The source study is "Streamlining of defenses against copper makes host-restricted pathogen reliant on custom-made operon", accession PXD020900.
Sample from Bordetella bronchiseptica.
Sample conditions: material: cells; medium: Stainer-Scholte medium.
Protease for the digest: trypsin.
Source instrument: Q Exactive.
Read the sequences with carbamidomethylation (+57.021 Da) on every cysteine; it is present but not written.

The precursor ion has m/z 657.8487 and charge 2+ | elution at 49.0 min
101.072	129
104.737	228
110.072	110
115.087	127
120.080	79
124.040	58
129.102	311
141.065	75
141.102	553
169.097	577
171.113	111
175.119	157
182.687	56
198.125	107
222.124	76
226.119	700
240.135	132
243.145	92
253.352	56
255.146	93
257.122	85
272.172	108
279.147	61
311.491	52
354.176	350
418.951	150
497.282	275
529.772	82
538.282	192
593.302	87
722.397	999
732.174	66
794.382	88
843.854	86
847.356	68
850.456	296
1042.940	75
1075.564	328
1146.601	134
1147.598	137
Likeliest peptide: APAPQQPQPQPR, 99%
PTMs: none
Theoretical neutral mass: 1313.6840 Da
Error: -0.9 ppm
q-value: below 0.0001
Protein match: Chaperone SurA (surA, Q7WG19)
Protein positions: 205-216
Species: Bordetella bronchiseptica
Precursor neutral mass: 1313.683 Da
Order not fixed by the main ion series: A1-P2, P4-Q5, P7-Q8, P9-Q10
Assignments:
m/z 101.07: Q immonium
m/z 141.10: a2
m/z 169.10: b2
m/z 175.12: y1
m/z 198.13: int(PQ-CO)
m/z 222.12: b3-H2O
m/z 226.12: int(PQ)
m/z 240.14: b3
m/z 255.15: y2-NH3
m/z 257.12: int(QQ)
m/z 272.17: y2
m/z 354.18: int(PQQ)
m/z 497.28: y4
m/z 529.77: y9-NH3(2+)
m/z 538.28: y9(2+)
m/z 593.30: b6
m/z 722.40: y6
m/z 850.46: y7
m/z 1075.56: y9
m/z 1146.60: y10
m/z 1147.60: y10 13C